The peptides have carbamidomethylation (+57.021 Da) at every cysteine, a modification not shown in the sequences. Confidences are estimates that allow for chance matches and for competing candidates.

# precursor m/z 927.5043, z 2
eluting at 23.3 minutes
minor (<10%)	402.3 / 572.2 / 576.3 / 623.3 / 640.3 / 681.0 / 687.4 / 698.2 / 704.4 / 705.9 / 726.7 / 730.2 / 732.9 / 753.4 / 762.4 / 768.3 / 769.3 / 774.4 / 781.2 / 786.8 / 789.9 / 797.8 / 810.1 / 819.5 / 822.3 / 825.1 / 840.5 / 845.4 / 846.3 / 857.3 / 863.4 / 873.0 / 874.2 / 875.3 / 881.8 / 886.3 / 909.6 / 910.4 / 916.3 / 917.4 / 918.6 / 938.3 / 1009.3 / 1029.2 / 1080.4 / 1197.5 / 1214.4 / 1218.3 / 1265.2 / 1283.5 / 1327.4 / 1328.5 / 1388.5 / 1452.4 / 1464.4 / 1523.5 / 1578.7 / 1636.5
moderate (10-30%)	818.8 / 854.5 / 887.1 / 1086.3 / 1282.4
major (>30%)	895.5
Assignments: 1282.4 (b12) | 818.8 (b16++) | 1086.3 (y12) | 916.3 (y10) | 572.2 (y6) | 845.4 (y9) | 762.4 (b15++) | 1214.4 (y13) | 640.3 (b5) | 938.3 (b8) | 768.3 (b6) | 1327.4 (y14) | 1080.4 (b10) | 789.9 (y16++) | 1452.4 (b14) | 1009.3 (b9) | 1197.5 (y13-NH3) | 774.4 (y8) | 1283.5 (b12 M+1) | 1636.5 (b16) | 1523.5 (b15) | 846.3 (y9 M+1) | 769.3 (b6 M+1) | 1578.7 (y16) | 732.9 (y15++) | 402.3 (y4) | 1328.5 (y14 M+1) | 917.4 (y10 M+1)
Peptide candidates:
1. M[Oxidation]KNHLQGIAASDGIAIAK 99%
Mods: oxidation on M1
Matched intensity: 41%
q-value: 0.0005
Species: Trichococcus patagoniensis
Order taken from the database: M1-K2, G7-I8, S11-D12, G13-I14, A17-K18

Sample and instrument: Material from Trichococcus patagoniensis was analysed. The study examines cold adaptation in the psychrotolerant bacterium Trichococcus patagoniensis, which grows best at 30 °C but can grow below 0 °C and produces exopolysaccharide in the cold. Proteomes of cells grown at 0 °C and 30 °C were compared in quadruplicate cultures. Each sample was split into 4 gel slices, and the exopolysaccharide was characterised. Experimental condition: strain: DSM 18806T; material: cells; treatment: growth at 30 °C; extract: French press lysate, in-gel tryptic digest; fraction: gel slice a. The enzyme used for digestion was trypsin. Run on LTQ Orbitrap, fragmented with CID. Low-resolution MS/MS; allow 0.5 m/z on fragment masses.